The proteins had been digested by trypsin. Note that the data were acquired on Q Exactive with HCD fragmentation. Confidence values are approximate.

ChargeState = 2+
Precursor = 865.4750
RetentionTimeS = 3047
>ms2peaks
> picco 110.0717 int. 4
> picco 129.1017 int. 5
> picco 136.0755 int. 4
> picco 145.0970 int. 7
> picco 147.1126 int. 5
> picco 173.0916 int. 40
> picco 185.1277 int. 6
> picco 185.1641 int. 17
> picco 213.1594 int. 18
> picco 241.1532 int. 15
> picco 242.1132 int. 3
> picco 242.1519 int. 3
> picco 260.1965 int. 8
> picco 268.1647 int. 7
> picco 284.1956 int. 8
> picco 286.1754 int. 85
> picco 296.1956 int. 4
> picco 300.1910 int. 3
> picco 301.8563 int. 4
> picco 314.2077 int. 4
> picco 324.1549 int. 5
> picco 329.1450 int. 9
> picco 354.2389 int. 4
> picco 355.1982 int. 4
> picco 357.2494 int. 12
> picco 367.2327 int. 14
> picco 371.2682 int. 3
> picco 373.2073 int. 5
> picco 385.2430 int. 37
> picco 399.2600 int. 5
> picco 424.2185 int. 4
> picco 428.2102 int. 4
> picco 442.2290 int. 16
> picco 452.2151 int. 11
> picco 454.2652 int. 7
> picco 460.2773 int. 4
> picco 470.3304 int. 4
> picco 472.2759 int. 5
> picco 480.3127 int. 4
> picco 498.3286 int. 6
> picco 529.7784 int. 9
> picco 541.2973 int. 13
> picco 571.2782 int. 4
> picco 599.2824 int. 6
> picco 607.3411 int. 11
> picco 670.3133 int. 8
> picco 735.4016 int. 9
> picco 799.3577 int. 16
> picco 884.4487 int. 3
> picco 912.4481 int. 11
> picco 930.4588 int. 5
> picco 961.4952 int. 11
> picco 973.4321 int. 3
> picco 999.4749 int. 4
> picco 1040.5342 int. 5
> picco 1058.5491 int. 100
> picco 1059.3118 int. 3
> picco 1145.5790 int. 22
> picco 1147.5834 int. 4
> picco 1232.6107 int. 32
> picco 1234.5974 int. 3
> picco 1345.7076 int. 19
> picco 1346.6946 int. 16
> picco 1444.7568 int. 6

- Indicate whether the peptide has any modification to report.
  No reportable modification.

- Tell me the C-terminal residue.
  Lysine, K.

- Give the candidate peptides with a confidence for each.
  TAIVLSSPPEQFAELK
Estimated confidence: firm

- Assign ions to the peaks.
  129.1017: y1-H2O
145.0970: a2
147.1126: y1
173.0916: b2
185.1277: internal-AI
185.1641: internal-IV-CO
213.1594: internal-IV
260.1965: y2
268.1647: b3-H2O
284.1956: internal-AIV
286.1754: b3
300.1910: internal-VLS
324.1549: internal-PPE
357.2494: a4
367.2327: b4-H2O
385.2430: b4
452.2151: internal-PPEQ
460.2773: y4
470.3304: a5
480.3127: b5-H2O
498.3286: b5
529.7784: y9(2+)
599.2824: internal-PPEQF
607.3411: y5
670.3133: internal-PPEQFA
735.4016: y6
961.4952: y8
1040.5342: y9-H2O
1058.5491: y9
1145.5790: y10
1232.6107: y11
1345.7076: y12
1444.7568: y13

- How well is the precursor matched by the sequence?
  The calculated value is m/z 865.4722, and the resulting error is +3.3 ppm.